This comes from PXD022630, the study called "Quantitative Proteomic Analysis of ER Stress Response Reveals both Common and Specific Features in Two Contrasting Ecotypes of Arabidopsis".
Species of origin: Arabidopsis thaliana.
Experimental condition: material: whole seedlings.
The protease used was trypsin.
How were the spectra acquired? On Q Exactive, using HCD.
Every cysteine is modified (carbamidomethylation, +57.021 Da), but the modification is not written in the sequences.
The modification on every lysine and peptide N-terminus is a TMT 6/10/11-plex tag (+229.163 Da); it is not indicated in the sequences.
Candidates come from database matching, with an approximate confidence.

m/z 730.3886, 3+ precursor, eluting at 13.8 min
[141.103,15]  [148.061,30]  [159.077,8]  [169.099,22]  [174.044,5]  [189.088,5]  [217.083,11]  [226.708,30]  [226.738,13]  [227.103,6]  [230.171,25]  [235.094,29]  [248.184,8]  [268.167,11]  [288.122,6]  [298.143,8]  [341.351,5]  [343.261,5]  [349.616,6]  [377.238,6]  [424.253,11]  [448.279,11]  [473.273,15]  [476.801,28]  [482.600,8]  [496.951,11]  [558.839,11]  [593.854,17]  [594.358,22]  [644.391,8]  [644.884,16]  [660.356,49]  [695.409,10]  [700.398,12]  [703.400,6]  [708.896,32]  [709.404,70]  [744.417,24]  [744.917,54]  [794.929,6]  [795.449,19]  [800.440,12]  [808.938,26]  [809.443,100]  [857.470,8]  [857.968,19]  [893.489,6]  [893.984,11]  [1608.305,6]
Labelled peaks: 148.061 y1 | 217.083 y2-H2O | 230.171 cleaved tag | 235.094 y2 | 268.167 internal-PAV | 288.122 y3-H2O | 298.143 internal-AEP | 343.261 b1 | 476.801 b4^2 | 593.854 b6^2 | 594.358 b6^2 M+1 | 644.391 b7^2 | 700.398 b8-NH3^2 | 708.896 b8^2 | 744.417 b9^2 | 800.440 b10-NH3^2 | 808.938 b10^2 | 857.470 b11^2
Leading candidate: IKHDYATEAEPAVASE [0.90]
PTMs: only the fixed ones
Molecular formula: C91[13C]8H155N21[15N]2O32
Precursor error: +1.0 ppm
Share of listed intensity explained: 36%
Bonds covered: 10 of 15
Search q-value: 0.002
Protein match: Mitochondrial pyruvate carrier 4 (MPC4, O49636)
Residues: 93-108
Measured neutral mass: 2188.144 Da